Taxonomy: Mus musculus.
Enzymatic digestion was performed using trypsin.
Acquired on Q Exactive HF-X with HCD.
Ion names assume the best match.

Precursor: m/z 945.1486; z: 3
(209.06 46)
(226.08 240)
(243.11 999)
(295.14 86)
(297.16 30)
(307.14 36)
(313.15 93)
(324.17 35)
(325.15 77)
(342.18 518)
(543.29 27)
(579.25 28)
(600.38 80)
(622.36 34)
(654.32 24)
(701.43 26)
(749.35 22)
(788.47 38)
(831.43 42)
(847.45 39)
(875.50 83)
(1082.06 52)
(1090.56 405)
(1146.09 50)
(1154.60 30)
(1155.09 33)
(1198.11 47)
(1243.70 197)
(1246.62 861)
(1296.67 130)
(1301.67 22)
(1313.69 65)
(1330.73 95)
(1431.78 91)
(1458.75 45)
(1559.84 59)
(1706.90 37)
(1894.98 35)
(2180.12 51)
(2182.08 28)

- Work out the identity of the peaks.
  - 226.08: b2-NH3
- 243.11: b2
- 295.14: internal PSQ-H2O
- 313.15: internal PSQ
- 324.17: b3-H2O
- 325.15: b3-NH3
- 342.18: b3
- 600.38: y5
- 654.32: b6
- 701.43: y6
- 788.47: y7
- 831.43: y24+++
- 875.50: y8
- 1082.06: y21-NH3++
- 1090.56: y21++
- 1146.09: y22-NH3++
- 1154.60: y22++
- 1198.11: y23++
- 1243.70: y12
- 1330.73: y13
- 1431.78: y14
- 1559.84: y15
- 1706.90: y16
- 1894.98: y18
- 2180.12: y21

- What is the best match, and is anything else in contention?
  NQVPSQPSTSTFQTSPSALSSTPVRTK
ID confidence: near certain, 99%
Other possibilities: none